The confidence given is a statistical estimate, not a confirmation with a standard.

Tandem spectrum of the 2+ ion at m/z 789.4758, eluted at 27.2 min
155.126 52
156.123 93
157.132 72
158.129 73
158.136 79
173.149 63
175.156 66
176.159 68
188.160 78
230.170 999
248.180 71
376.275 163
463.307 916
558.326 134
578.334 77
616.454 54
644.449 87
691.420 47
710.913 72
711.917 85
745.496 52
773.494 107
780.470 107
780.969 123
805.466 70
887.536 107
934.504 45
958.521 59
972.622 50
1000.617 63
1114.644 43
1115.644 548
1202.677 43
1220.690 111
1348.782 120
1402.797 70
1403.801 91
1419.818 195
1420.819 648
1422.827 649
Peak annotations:
* 230.170 = intact tag
* 376.275 = y1
* 463.307 = y2
* 558.326 = b6^2
* 578.334 = y3
* 616.454 = a2
* 644.449 = b2
* 691.420 = y4
* 745.496 = a3
* 773.494 = b3
* 780.470 = p-H2O^2
* 780.969 = p-NH3^2
* 805.466 = y5
* 887.536 = b4
* 934.504 = y6
* 972.622 = a5
* 1000.617 = b5
* 1115.644 = b6
* 1202.677 = b7
Peptide: (+229.16)-GK(+229.16)ENLDSK(+229.16)
Estimated confidence: secure
Other possibilities: none close
Mods: a TMT 6/10/11-plex tag on the N-terminus, a TMT 6/10/11-plex tag on K2 and a TMT 6/10/11-plex tag on K8 | Monoisotopic mass: 1576.9393 Da | Backbone bonds with an ion: 6 of 7 | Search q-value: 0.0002 | Source protein: Protein S100-A16 (si:ch211-105c13.3, A0A669EVB1) | Organism: Oreochromis niloticus | Observed mass: 1576.937 Da | Order not shown by the fragments: G1-K2

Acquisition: The specimen is from Oreochromis niloticus niloticus. The sample: fraction: 10. Digestion was done with trypsin. The instrument was Q Exactive, and the fragmentation method was HCD.